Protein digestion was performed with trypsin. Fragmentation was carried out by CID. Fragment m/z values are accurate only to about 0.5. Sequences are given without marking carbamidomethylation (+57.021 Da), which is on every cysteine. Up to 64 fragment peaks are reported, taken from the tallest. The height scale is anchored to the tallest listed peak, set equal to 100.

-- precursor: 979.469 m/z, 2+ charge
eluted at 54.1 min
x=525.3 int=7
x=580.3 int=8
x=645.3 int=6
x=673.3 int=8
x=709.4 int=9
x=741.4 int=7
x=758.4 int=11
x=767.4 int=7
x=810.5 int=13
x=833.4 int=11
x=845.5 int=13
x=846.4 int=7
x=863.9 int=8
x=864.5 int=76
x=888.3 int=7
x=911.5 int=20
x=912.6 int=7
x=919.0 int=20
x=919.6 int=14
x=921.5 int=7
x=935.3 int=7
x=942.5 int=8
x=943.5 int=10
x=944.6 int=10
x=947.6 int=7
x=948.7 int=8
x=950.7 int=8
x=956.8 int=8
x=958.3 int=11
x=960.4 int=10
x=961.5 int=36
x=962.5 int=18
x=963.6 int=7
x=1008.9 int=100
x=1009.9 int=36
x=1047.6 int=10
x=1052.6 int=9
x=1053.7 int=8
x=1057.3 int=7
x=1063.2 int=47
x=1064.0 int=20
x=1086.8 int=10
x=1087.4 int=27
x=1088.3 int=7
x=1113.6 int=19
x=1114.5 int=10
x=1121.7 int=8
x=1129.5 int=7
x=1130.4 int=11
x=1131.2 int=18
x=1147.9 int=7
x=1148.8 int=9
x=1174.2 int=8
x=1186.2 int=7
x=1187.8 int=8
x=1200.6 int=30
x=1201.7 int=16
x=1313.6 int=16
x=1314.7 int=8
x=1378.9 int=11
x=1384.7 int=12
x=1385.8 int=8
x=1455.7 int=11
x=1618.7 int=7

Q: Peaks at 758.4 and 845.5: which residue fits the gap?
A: The match is serine (S): gap 87.1, residue mass 87.0.

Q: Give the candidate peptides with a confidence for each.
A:
  NM(+15.99)VAAAALSMATTELEYR: very high, 99%

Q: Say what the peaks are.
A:
580.3  y4
645.3  b7
709.4  y5
741.4  b8-NH3
758.4  b8
810.5  y6
845.5  b9
846.4  b9 isotope
911.5  y7
912.6  y7 isotope
1047.6  b11
1113.6  y9
1114.5  y9 isotope
1200.6  y10
1201.7  y10 isotope
1313.6  y11
1314.7  y11 isotope
1384.7  y12
1385.8  y12 isotope
1455.7  y13

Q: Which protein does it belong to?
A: Mitochondrial import inner membrane translocase subunit (CHLRE_12g514900v5, A8JHD2), residues 10 to 27.

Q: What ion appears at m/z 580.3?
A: Peak m/z 580.3 -> y4: the last 4 residues (LEYR), charge 1+.